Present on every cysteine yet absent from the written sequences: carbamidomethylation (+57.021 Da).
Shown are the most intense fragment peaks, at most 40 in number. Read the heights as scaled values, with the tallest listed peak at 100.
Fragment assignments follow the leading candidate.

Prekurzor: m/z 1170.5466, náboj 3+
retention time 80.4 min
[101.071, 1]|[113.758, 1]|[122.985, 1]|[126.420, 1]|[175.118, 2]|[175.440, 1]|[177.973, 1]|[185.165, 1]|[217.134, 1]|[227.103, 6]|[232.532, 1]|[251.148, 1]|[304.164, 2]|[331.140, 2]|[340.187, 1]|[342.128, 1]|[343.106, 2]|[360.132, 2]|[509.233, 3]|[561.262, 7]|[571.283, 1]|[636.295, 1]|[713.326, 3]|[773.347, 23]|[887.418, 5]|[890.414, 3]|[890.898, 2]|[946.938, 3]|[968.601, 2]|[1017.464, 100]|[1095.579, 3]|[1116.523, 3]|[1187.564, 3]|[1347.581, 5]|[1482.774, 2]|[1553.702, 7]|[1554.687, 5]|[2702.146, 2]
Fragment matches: 175.118 y1 +R, 304.164 y2 +E, 561.262 y4 +QE, 773.347 y6 +PD, 1017.464 y8 +PF, 509.233 y8^2+, 1116.523 y9 +V, 1187.564 y10 +A, 1347.581 y11 +C, 1553.702 b13, 890.414 b15^2+ +PE, 946.938 b16^2+ +L, 185.165 a2, 227.103 int(PE), 251.148 int(LH), 331.140 int(CAV), 340.187 int(PEL), 342.128 int(DPE), 360.132 int(AQC), 101.071 immonium Q
Best candidate: LVELILHM[+15.9949]DDDQDPELAAQCAVPFPDQEER
Probability correct: 90%
PTMs: oxidation on M8 | Calculated mass: 3508.6127 Da | Precursor error: +1.5 ppm | Matched intensity: 83% | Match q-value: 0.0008 | From protein: Dynein axonemal heavy chain 7 (Dhc36C, A0A6H2EJG3) | Neutral mass: 3508.618 Da | Residues the ladder does not order: L1-D13, P14-E15, A17-Q19, P23-F24, P25-D26, Q27-E28

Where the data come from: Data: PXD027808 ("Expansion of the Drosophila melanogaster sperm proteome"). The sample originates from Drosophila melanogaster. Sperm in LDS buffer with reducing agent, 1D SDS-PAGE, in-gel trypsin digestion; nano C18 EASY-spray column, 120 min acetonitrile gradient; Q Exactive, data-dependent Top 20 MS/MS. Conditions of this sample: strain: w1118; material: sperm from seminal vesicles; time: 7 days old; medium: cornmeal medium. Digestion of the proteins employed trypsin. Instrument: Q Exactive.